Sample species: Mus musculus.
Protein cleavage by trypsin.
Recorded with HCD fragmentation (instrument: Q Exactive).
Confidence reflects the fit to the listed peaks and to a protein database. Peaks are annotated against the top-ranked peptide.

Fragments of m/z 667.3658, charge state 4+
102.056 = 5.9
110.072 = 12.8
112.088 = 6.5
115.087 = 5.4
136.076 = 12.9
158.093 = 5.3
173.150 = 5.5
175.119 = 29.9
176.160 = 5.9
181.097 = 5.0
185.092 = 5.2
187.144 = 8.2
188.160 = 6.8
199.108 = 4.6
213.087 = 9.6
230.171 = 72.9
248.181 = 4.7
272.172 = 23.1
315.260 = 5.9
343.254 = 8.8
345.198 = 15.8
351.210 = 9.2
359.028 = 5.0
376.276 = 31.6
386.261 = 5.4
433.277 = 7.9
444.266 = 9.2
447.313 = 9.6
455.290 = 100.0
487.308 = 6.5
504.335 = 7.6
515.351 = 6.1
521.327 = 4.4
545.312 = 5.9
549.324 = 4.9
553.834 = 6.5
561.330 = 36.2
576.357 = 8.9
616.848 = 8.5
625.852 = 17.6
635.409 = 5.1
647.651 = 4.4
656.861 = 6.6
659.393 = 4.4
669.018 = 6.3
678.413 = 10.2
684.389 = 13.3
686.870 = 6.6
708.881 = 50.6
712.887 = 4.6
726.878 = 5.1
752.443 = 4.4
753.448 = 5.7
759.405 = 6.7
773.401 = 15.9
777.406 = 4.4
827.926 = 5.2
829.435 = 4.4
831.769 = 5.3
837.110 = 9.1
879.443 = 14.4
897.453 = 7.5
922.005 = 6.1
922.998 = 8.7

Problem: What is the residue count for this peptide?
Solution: The peptide is 19 residues long.

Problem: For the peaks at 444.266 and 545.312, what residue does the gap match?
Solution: The interval measures 101.046 and matches threonine (T), residue mass 101.048.

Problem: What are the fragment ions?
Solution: y_1 at 175.119 | y_5 2+ at 455.290 | y_7 2+ at 561.330 | y_8 2+ at 625.852 | y_10 2+ at 726.878 | y_11 2+ at 777.406 | y_12 2+ at 827.926 | b_1 at 345.198 | b_2 at 444.266 | b_3 at 545.312 | b_4 2+ at 351.210 | b_11 2+ at 708.881 | b_12 2+ at 773.401 | b_14 2+ at 879.443 | y_1-NH3 at 158.093 | y_2-NH3 at 515.351 | y_3-NH3 at 678.413 | y_8-H2O 2+ at 616.848 | b_4-NH3 at 684.389 | int. PT-H2O at 181.097 | int. PD-CO at 185.092 | int. PT at 199.108 | int. PD at 213.087 | int. YK(+229.16) at 521.327 | E immonium at 102.056 | R-NH3 immonium at 112.088 | Y immonium at 136.076 | cleaved tag at 230.171

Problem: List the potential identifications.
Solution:
1) (+229.16)-DVTRPTITTSDEPDTLYK(+229.16)R	99%

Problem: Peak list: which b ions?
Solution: b1, b2, b3, b4, b11, b12 and b14.

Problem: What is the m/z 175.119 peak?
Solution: m/z 175.119: y_1, the last residue (R), charge 1+.

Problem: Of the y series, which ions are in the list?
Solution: y1, y5, y7, y8, y10, y11 and y12.

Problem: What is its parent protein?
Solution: Small ribosomal subunit protein uS10m (Mrps10, Q80ZK0), residues 16 to 34.